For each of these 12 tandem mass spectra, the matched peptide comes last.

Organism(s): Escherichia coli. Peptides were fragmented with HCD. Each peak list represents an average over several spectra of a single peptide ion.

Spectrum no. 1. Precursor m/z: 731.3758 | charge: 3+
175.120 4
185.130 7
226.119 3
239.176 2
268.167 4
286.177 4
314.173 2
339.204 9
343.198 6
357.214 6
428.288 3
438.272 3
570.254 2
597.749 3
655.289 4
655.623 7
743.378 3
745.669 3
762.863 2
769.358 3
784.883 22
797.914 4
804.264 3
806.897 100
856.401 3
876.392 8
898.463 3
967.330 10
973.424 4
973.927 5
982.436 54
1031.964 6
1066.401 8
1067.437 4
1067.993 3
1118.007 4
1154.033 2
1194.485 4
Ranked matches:
1. IATAVPDKNDTVKVYC[Carbamidomethyl]NAGR 90%
Ion assignments: y1 (175.120), b2 (185.130), b3 (286.177), b4 (357.214), b3-H2O (268.167), b4-H2O (339.204), b5-H2O (438.272)

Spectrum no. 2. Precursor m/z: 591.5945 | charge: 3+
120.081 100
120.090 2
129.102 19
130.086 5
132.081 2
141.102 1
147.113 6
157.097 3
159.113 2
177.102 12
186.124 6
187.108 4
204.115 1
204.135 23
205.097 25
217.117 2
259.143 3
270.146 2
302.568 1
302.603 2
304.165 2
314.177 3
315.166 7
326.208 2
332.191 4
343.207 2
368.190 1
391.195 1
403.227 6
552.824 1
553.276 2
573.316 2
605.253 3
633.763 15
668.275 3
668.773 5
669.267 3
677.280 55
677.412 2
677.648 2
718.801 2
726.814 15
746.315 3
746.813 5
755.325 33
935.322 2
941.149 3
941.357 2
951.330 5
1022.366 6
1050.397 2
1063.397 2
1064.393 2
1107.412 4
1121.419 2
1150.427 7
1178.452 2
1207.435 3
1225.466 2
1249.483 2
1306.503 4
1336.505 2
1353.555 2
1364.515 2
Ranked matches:
1. FGVSGC[Carbamidomethyl]TREC[Carbamidomethyl]SEAQGK 90%
Ion assignments: y1 (147.113), y2 (204.135), y3 (332.191), y4 (403.227), b2 (205.097), b3 (304.165), b4 (391.195), y1-H2O (129.102), y1-NH3 (130.086), y2-H2O (186.124), y2-NH3 (187.108), y3-H2O (314.177), y3-NH3 (315.166), a2 (177.102), GV internal (157.097), F immonium (120.081)

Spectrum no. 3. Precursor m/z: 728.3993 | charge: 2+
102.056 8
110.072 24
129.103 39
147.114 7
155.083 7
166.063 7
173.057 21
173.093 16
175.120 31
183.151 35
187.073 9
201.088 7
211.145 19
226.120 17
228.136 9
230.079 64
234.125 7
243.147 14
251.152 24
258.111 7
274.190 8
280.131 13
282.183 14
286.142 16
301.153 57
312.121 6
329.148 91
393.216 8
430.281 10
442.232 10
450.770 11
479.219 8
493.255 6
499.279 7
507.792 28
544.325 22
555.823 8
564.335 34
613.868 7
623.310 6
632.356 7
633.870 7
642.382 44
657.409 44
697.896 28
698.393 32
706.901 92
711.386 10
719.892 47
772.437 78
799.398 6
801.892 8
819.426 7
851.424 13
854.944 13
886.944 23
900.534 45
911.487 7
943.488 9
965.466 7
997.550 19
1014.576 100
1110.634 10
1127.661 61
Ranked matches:
1. [Carbamyl]-EGVINKDINGVVR 99%
Ion assignments: y1 (175.120), y2 (274.190), y4 (430.281), y5 (544.325), y6 (657.409), y7 (772.437), y8 (900.534), y8++ (450.770), y9 (1014.576), y9++ (507.792), y10 (1127.661), y10++ (564.335), y11++ (613.868), y12++ (642.382), b1 (173.057), b2 (230.079), b3 (329.148), b4 (442.232), b7 (799.398), y9-NH3 (997.550), y9-NH3++ (499.279), y10-NH3 (1110.634), y10-NH3++ (555.823), y12-NH3++ (633.870), a3 (301.153), precursor-NH3++ (719.892), IN internal (228.136), NK internal (243.147), E immonium (102.056)

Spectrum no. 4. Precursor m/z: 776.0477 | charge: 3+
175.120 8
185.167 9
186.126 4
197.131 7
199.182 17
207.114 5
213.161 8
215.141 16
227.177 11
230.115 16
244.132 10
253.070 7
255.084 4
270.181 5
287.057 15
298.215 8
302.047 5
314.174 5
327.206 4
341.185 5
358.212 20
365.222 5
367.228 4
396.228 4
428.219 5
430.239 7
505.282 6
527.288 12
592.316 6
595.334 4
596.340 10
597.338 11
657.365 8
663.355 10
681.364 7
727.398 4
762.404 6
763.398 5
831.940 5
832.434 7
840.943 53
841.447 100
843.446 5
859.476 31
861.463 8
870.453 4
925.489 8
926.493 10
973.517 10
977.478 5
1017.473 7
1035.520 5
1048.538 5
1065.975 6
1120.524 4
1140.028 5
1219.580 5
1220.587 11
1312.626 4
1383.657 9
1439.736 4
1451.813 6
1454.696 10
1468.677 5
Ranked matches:
1. EGKVNGYIC[Carbamidomethyl]QGFNPVASFPNK 90%
Ion assignments: y3 (358.212), y4 (505.282), y5 (592.316), y6 (663.355), y8 (859.476), y8++ (430.239), y9 (973.517), b8 (861.463), y2-NH3 (244.132), y3-NH3 (341.185), b4-H2O (396.228), b8-H2O (843.446)

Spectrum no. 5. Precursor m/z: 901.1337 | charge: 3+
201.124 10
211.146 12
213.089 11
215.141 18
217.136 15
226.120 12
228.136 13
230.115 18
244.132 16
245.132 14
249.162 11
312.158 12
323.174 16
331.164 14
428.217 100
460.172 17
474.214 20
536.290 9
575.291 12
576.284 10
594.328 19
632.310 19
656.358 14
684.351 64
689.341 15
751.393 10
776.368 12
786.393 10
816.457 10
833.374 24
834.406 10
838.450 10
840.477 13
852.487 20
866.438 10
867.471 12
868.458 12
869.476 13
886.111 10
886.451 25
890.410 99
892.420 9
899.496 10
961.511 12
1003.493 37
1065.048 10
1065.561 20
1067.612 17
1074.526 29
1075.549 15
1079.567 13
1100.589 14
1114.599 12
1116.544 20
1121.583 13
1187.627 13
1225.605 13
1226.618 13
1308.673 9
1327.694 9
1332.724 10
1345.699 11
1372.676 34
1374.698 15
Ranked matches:
1. K[Carboxy]GAELANSFKPDVIIALGGGSPMDAAK 90%
Ion assignments: y6 (632.310), y8 (776.368), y9 (833.374), y10 (890.410), y11 (1003.493), y12 (1074.526), b2 (230.115), b11 (1187.627), y2-NH3 (201.124), b2-NH3 (213.089), b22-NH3++ (1075.549), LGG internal (228.136), PDV internal (312.158), ELAN internal (428.217)

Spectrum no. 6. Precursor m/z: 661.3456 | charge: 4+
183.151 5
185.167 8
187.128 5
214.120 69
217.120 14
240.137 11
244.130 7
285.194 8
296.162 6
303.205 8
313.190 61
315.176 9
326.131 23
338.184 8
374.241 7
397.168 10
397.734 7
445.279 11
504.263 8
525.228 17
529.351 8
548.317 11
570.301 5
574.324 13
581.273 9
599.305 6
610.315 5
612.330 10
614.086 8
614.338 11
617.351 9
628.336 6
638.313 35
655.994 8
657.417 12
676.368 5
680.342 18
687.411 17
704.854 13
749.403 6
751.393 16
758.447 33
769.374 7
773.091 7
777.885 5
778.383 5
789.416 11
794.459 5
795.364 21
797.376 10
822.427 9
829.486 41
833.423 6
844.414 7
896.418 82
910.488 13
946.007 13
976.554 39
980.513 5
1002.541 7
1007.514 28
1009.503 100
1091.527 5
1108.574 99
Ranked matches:
1. MGHAGAIIAGGKGTADEKF[Deamidated]AALEAAGVK 99%
Ion assignments: y3 (303.205), y4 (374.241), y5 (445.279), y6 (574.324), y7 (687.411), y8 (758.447), y9 (829.486), y24+++ (749.403), y25+++ (773.091), y26++++ (614.338), b3 (326.131), b4 (397.168), b6 (525.228), b7 (638.313), b8 (751.393), b9 (822.427), b16++ (704.854), b17++ (769.374), b18++ (833.423), y3-H2O (285.194), a7 (610.315), AGAI internal (313.190)

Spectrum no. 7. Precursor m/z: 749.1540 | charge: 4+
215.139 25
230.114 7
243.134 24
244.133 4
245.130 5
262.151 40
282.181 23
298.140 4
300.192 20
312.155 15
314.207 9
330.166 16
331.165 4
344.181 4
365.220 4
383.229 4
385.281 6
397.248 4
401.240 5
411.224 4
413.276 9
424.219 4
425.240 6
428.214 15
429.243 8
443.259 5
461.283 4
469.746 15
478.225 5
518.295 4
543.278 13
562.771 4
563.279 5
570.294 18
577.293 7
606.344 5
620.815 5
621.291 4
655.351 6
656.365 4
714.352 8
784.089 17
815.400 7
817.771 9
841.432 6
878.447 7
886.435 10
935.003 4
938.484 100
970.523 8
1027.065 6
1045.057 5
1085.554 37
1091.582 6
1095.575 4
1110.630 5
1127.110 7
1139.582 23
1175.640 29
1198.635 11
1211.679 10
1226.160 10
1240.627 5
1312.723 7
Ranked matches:
1. IESLVTPAELALR[Deamidated]YPVTPGVATHVTDSR 90%
Ion assignments: y2 (262.151), y4 (478.225), y5 (577.293), y6 (714.352), y7 (815.400), y8 (886.435), y11 (1139.582), y11++ (570.294), y12 (1240.627), y12++ (620.815), b2 (243.134), b3 (330.166), b3-H2O (312.155), b4-H2O (425.240), a2 (215.139), SLV-H2O internal (282.181), PAE internal (298.140), SLV internal (300.192), LVT internal (314.207), SLVT internal (401.240), PAEL internal (411.224), b2 13C (244.133), b3 13C (331.165)

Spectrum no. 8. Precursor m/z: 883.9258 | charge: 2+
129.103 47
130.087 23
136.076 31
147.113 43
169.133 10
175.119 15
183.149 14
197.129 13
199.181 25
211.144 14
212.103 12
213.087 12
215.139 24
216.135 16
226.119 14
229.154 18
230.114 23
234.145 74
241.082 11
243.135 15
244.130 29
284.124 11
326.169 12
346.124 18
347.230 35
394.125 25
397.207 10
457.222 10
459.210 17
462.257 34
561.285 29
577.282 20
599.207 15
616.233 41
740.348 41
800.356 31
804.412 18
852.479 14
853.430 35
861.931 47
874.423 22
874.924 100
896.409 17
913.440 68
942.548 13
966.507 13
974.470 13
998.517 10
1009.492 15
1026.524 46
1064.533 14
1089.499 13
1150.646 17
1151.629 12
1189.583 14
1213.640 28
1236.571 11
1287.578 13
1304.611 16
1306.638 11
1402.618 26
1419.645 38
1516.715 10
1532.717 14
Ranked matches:
1. DRGED[Carboxy]ALIIYDDLSK 99%
Ion assignments: y1 (147.113), y2 (234.145), y3 (347.230), y4 (462.257), y5 (577.282), y6 (740.348), y7 (853.430), y10 (1150.646), y1-H2O (129.103), y1-NH3 (130.087), y2-H2O (216.135), b5-H2O (599.207), b8-H2O (896.409), b9-H2O (1009.492), b11-H2O (1287.578), b12-H2O (1402.618), precursor-H2O++ (874.924), YDD internal (394.125), Y immonium (136.076)

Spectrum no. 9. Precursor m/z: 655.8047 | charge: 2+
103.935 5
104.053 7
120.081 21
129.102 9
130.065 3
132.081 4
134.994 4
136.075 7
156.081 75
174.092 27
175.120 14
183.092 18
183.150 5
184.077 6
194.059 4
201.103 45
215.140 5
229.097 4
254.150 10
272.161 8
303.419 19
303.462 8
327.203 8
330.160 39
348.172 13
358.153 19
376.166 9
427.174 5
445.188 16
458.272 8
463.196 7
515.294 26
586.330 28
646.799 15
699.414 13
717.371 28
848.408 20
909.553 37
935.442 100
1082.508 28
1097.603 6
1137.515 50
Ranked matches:
1. [Acetyl]-WFSMMAGPSVR 99%
Ion assignments: y1 (175.120), y4 (458.272), y5 (515.294), y6 (586.330), y7 (717.371), y8 (848.408), y9 (935.442), y10 (1082.508), b1 (229.097), b2 (376.166), b3 (463.196), b2-H2O (358.153), b3-H2O (445.188), a1 (201.103), a2 (348.172), precursor-H2O++ (646.799), M immonium (104.053), F immonium (120.081)

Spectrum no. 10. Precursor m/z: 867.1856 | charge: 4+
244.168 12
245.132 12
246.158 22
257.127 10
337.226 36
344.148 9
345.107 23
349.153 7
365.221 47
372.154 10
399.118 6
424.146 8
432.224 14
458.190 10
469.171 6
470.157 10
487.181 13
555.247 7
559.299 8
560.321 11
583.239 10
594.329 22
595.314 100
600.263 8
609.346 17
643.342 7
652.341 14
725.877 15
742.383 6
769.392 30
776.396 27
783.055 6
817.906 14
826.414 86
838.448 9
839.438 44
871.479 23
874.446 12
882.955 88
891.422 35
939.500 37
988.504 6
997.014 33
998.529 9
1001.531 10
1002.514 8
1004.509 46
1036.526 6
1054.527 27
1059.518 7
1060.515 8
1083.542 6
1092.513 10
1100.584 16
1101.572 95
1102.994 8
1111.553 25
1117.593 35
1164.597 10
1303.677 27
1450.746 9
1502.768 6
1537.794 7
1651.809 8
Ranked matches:
1. [Succinyl]-M[Oxidation]ITGIQITKAANDDLLNSFWLLDSEKGEAR 99%
Ion assignments: y2 (246.158), y4 (432.224), y5 (560.321), y7 (776.396), y8 (891.422), y9 (1004.509), y10 (1117.593), y10++ (559.299), y11 (1303.677), y11++ (652.341), y12 (1450.746), y12++ (725.877), y13++ (769.392), y14 (1651.809), y14++ (826.414), y15++ (882.955), y16++ (939.500), y17++ (997.014), y18++ (1054.527), y19++ (1111.553), y11-H2O++ (643.342), y14-NH3++ (817.906), y15-NH3++ (874.446), y17-NH3++ (988.504), AAN internal (257.127), DDL internal (344.148), NDD internal (345.107), NSF internal (349.153), AAND internal (372.154), NDDL internal (458.190)

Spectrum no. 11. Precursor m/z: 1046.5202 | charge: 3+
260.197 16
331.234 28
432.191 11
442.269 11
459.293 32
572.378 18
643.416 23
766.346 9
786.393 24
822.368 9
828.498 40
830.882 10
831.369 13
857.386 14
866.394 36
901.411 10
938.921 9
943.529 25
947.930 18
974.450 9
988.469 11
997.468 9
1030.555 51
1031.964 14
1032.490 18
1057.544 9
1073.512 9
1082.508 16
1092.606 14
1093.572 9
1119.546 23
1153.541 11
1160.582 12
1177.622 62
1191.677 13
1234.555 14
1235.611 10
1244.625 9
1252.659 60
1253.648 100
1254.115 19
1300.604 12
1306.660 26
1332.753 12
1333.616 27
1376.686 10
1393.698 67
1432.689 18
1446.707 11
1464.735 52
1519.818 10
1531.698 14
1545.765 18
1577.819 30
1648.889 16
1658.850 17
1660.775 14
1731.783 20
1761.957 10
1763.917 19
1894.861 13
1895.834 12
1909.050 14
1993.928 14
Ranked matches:
1. GLDAVTHAM[Oxidation]EAYVSVLASEFSDGQALQALK 90%
Ion assignments: y2 (260.197), y3 (331.234), y4 (459.293), y5 (572.378), y6 (643.416), y8 (828.498), y9 (943.529), y10 (1030.555), y11 (1177.622), y12 (1306.660), y13 (1393.698), y14 (1464.735), y15 (1577.819), y17 (1763.917), y4-NH3 (442.269)

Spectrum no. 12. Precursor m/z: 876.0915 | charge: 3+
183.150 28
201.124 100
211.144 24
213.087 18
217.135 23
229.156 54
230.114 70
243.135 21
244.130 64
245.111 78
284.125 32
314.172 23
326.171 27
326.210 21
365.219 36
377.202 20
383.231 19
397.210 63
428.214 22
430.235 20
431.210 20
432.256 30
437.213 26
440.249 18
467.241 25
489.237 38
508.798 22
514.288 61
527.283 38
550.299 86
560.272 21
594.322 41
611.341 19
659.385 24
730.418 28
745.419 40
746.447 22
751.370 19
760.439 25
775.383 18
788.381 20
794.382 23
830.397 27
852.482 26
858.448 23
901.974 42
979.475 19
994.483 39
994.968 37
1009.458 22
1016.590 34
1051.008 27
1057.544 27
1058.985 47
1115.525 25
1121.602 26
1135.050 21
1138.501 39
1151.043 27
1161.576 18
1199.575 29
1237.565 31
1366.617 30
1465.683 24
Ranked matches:
1. DLPAITLDGHQVEVC[Glutathione]ANIGTVR 99%
Ion assignments: y4 (432.256), y6 (659.385), y7 (730.418), y8 (1138.501), y9 (1237.565), y10 (1366.617), y11 (1465.683), y17++ (1058.985), y18++ (1115.525), y19++ (1151.043), y20++ (1199.575), b3 (326.171), b4 (397.210), b6 (611.341), b11 (1161.576), y12-H2O++ (788.381), a2 (201.124), PAIT internal (383.231)